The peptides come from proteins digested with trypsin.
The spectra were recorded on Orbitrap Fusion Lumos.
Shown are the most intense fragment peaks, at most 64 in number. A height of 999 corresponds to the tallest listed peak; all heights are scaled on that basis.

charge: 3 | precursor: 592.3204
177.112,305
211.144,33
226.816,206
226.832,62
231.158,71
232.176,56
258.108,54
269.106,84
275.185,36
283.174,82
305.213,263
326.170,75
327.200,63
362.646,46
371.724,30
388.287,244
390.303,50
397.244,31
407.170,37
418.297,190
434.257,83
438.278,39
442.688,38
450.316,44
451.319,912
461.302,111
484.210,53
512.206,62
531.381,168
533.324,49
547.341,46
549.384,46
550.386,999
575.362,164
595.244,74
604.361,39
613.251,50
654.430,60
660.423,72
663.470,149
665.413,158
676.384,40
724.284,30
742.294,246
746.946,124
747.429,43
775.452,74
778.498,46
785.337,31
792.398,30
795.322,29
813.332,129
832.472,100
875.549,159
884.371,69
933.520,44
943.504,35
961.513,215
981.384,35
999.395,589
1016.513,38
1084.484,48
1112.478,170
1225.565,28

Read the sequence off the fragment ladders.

The precursor appears at m/z 592.3204 with charge 3+; its neutral mass is 1773.939 Da.

The y ions, taken from the C-terminus, build up from water plus a proton (19.018):
y1 451.319: +432.301 = K(+304.21)
y2 550.386: +99.067 = V
y3 663.470: +113.084 = L/I
Final y -> MH+: 1111.48 = an unresolved gap

b series, reading in from the N-terminus, initial value a proton (1.007):
b2 269.106: +268.099 = possibly H + M (order not shown)
b4 512.206: +243.100 = possibly D + Q, or E + N, or G + W (order not shown)
b5 613.251: +101.045 = T
b6 742.294: +129.043 = E
b7 813.332: +71.038 = A
b8 884.371: +71.039 = A
b9 999.395: +115.024 = D
b10 1112.478: +113.083 = L/I
b11 1225.565: +113.087 = L/I
From the final b ion to the whole peptide (MH+ minus water): 531.37 = possibly K(+304.21) + V (order not shown)

Combined: <gap 268.099><gap 243.100>TEAADLLVK[TMTpro]. These steps give only the mass of each gap. L is written for L/I.

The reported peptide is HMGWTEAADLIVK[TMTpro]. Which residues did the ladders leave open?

268.099: HM, 268.099 by calculation
243.100: GW, 243.101 by calculation
Whole peptide: calculated 1773.941 Da, measured 1773.939.

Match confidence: confident
Ion assignments:
* 550.386 = y2
* 451.319 = y1
* 999.395 = b9
* 305.213 = tag ion
* 742.294 = b6
* 1112.478 = b10
* 663.470 = y3
* 813.332 = b7
* 269.106 = b2
* 595.244 = b5-H2O
* 884.371 = b8
* 512.206 = b4
* 258.108 = int AAD
* 484.210 = a4
* 613.251 = b5
* 1084.484 = a10
* 362.646 = b6-H2O++
* 442.688 = b8++
* 407.170 = b7++
* 981.384 = b9-H2O
* 785.337 = a7
* 724.284 = b6-H2O
* 795.322 = b7-H2O
* 1225.565 = b11